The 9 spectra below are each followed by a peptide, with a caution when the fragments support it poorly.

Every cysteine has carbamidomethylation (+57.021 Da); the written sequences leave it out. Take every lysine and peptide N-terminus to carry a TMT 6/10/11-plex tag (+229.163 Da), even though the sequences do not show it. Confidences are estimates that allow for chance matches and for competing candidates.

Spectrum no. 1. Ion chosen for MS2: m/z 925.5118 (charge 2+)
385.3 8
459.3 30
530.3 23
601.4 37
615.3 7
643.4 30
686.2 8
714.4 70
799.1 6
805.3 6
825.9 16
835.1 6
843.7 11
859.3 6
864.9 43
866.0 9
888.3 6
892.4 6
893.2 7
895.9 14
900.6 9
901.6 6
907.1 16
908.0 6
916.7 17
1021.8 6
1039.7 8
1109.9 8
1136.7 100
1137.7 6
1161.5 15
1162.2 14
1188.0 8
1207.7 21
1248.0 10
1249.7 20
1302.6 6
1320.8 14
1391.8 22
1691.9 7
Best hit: NDALAPPLLDSEPLR
Confidence: firm, 99%
Theoretical neutral mass: 1849.0148 Da
Bond coverage: 7 of 14
Ion assignments:
385.3 → y3
459.3 → b2
530.3 → b3
601.4 → y5
615.3 → a4
643.4 → b4
714.4 → b5
916.7 → prec-H2O++
1039.7 → y9
1136.7 → y10
1137.7 → y10 isotope
1207.7 → y11
1249.7 → b10
1320.8 → y12
1391.8 → y13

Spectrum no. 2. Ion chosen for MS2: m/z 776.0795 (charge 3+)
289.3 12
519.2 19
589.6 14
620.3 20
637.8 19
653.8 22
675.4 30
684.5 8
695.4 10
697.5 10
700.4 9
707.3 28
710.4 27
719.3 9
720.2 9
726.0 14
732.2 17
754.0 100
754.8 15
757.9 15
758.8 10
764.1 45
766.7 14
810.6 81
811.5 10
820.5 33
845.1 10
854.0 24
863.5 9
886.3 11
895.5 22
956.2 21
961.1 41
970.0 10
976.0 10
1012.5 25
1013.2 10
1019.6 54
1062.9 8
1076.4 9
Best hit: LPFIYGEESQIISTMVNR
Confidence: good, 90%
Theoretical neutral mass: 2325.2242 Da
Bond coverage: 10 of 17
Ion assignments:
289.3 → y2
519.2 → y4
620.3 → y5
697.5 → b10++
700.4 → b4
707.3 → y6
732.2 → y13++
754.0 → b11++
810.6 → b12++
820.5 → y7
845.1 → b13-H2O++
854.0 → b13++
863.5 → b5
895.5 → b14-H2O++
961.1 → b15-H2O++
970.0 → b15++
1019.6 → b16++
1076.4 → b17++

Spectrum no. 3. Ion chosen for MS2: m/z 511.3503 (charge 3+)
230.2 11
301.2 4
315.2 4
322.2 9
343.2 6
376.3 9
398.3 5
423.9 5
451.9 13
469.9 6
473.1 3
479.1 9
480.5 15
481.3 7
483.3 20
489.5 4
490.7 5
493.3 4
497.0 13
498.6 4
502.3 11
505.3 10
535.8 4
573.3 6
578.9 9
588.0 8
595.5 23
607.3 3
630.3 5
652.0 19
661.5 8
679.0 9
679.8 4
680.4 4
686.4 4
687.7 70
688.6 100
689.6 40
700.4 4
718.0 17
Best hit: TIELLKK
Confidence: fair, 80%
Ion assignments:
376.3 → y1
423.9 → y3++
480.5 → y4++
505.3 → prec-H2O+++
573.3 → b3
578.9 → b6++
686.4 → b4

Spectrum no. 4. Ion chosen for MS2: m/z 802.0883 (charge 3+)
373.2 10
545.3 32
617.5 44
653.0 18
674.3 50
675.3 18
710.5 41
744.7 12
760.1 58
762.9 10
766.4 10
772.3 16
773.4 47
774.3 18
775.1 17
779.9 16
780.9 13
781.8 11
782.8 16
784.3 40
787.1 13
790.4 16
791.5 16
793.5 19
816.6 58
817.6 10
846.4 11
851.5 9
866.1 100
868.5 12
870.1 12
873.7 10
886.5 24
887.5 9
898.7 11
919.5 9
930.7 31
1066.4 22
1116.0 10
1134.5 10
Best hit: VVNDDFSQVADVLVEDGVVR
Confidence: good, 90%
Theoretical neutral mass: 2403.2485 Da
Bond coverage: 11 of 19
Ion assignments:
373.2 → y3
545.3 → y5
617.5 → b9++
653.0 → b10++
674.3 → y6
675.3 → y6 isotope
710.5 → b11++
760.1 → b12++
772.3 → b5
773.4 → y7
774.3 → y7 isotope
816.6 → b13++
866.1 → b14++
868.5 → y8-H2O
886.5 → y8
887.5 → y8 isotope
919.5 → b6
930.7 → b15++
1134.5 → b8

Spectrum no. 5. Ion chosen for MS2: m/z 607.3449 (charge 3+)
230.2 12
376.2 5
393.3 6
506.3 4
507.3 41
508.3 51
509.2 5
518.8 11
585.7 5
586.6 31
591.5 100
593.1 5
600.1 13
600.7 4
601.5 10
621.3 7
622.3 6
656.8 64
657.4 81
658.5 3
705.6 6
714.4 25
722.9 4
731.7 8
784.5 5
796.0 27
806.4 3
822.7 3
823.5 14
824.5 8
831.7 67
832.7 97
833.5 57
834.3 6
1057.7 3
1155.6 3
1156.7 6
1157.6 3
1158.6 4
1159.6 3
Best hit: YDLYGKDMK
Confidence: firm, 99%
Theoretical neutral mass: 1819.0158 Da
Bond coverage: 7 of 8
Ion assignments:
376.2 → y1
393.3 → b1
507.3 → y2
508.3 → b2
509.2 → b2 isotope
518.8 → y5++
600.1 → b6++
601.5 → prec-H2O+++
621.3 → b3
656.8 → y7++
714.4 → y8++
722.9 → b8++
784.5 → b4

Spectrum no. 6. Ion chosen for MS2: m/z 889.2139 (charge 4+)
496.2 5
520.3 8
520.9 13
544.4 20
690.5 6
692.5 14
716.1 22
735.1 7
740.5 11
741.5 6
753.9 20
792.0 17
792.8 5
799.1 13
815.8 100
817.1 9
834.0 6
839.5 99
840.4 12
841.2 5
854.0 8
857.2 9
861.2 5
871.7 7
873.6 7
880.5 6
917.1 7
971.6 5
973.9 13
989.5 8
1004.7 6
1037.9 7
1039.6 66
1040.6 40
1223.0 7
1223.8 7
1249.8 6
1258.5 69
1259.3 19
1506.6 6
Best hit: CFYLGHSSPTPGVEALGAALDAAPSDPVPAK
Confidence: good, 90%
Theoretical neutral mass: 3552.8329 Da
Bond coverage: 9 of 30
Ion assignments:
544.4 → y3
690.5 → b10++
740.5 → y5
741.5 → y5 isotope
817.1 → b13++
917.1 → b15++
973.9 → b16++
989.5 → b6-H2O
1037.9 → b18++
1039.6 → y8
1040.6 → y8 isotope
1223.0 → b22++
1258.5 → b23++

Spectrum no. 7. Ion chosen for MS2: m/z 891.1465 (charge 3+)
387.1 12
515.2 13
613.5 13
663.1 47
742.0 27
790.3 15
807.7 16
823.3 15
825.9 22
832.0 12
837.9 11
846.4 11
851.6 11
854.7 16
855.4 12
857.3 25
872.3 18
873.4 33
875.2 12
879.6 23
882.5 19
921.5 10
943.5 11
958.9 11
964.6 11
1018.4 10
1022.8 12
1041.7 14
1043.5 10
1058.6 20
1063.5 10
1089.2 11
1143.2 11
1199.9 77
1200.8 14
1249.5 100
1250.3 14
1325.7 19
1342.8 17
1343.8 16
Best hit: DLGVGEQITTVSAIDADELQLVR
Confidence: good, 90%
Theoretical neutral mass: 2670.4279 Da
Bond coverage: 8 of 22
Ion assignments:
387.1 → y3
515.2 → y4 or b3
663.1 → b11-H2O++
742.0 → b13-H2O++
807.7 → b14++
872.3 → y7 or y16++
943.5 → y8
1022.8 → b18++
1041.7 → b8
1058.6 → y9
1143.2 → b20++
1199.9 → b21++
1249.5 → b22++
1342.8 → b11
1343.8 → b11 isotope

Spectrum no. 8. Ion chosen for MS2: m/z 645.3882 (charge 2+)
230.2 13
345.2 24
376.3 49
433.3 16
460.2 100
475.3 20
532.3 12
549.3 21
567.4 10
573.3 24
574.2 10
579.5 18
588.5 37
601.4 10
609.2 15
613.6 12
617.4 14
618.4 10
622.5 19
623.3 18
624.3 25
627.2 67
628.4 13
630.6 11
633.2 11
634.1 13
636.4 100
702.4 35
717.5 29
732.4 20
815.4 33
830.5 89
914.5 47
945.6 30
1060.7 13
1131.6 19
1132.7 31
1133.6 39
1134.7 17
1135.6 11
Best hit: DDIELVK
Confidence: firm, 99%
Theoretical neutral mass: 1288.7644 Da
Bond coverage: 6 of 6
Ion assignments:
345.2 → b1
376.3 → y1
460.2 → b2
475.3 → y2
573.3 → b3
574.2 → b3 isotope
588.5 → y3
636.4 → prec-H2O++
702.4 → b4
717.5 → y4
815.4 → b5
830.5 → y5
914.5 → b6
945.6 → y6

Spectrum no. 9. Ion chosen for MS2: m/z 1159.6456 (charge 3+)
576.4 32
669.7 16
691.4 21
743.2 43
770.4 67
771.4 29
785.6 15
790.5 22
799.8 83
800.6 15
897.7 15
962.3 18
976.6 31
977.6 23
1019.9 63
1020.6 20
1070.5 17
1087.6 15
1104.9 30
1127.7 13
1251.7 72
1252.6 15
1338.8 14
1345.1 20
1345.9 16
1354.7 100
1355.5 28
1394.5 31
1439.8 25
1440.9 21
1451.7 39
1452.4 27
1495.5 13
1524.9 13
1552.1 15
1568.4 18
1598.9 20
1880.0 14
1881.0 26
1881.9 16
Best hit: LSPQDKPIFLPVEDTSFQWVDSLK
Confidence: firm, 99%
Theoretical neutral mass: 3475.9211 Da
Bond coverage: 13 of 23
Ion assignments:
576.4 → y3
669.7 → b8++ or y9++
691.4 → y4
743.2 → b9++
770.4 → b5
771.4 → b5 isotope
790.5 → y5
799.8 → b10++
897.7 → b12++
962.3 → b13++
976.6 → y6
977.6 → y6 isotope
1019.9 → b14++
1070.5 → y16++ or b15++
1087.6 → y7-NH3
1104.9 → b16-H2O++
1127.7 → b6
1251.7 → y8
1252.6 → y8 isotope
1338.8 → y9
1354.7 → y19++
1439.8 → y10
1440.9 → y10 isotope
1451.7 → b21++
1880.0 → y14

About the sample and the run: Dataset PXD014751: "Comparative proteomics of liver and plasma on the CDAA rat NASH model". The specimen is from Rattus norvegicus. Conditions of this sample: strain: Han Wistar (RjHan:WI); time: 12 weeks on diet; diet: CDAA and CSAA animals mixed in one TMT plex. Proteolysis: trypsin. These are CID spectra acquired on Orbitrap Fusion Lumos. Fragment m/z values are accurate only to about 0.5.